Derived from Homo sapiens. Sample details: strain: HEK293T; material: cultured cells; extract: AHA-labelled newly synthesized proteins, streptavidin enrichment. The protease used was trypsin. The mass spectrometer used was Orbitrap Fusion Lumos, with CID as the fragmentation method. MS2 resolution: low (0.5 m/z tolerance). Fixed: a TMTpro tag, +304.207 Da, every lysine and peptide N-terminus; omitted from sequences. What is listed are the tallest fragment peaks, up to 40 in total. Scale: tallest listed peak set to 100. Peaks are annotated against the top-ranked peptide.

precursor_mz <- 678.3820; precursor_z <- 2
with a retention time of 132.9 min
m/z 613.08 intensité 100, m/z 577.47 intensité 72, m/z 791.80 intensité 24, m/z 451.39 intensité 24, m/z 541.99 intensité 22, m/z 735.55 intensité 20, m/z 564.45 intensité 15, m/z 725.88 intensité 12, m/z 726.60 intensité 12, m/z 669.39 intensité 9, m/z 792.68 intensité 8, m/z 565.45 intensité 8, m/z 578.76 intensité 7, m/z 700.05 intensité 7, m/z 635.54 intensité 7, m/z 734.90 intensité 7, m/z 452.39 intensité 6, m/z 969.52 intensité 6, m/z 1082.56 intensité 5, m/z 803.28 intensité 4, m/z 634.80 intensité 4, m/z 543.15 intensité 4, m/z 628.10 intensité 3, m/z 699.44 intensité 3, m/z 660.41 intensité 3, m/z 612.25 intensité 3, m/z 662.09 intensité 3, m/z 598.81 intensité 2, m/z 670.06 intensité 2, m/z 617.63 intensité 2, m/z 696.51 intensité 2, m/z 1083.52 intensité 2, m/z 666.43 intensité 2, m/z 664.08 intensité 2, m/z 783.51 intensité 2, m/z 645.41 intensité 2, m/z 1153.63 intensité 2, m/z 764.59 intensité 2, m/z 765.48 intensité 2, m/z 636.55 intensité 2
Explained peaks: 669.39 [parent-H2O 2+]; 969.52 [b5]; 1082.56 [b6]; 660.41 [y6]; 696.51 [b3]; 1083.52 [b6 isotope]; 783.51 [b4]; 1153.63 [b7]
Proposed peptide: IDYSWIAAL 90%
Modified residues: only the fixed ones
Monoisotopic mass: 1354.7457 Da
Mass error: +2.7 ppm
Bond coverage: 5 of 8
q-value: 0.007
Protein match: WD repeat-containing protein 75 (WDR75, Q8IWA0)
Species: Homo sapiens
Precursor neutral mass: 1354.749 Da
Order not shown by the fragments: I1-Y3, A8-L9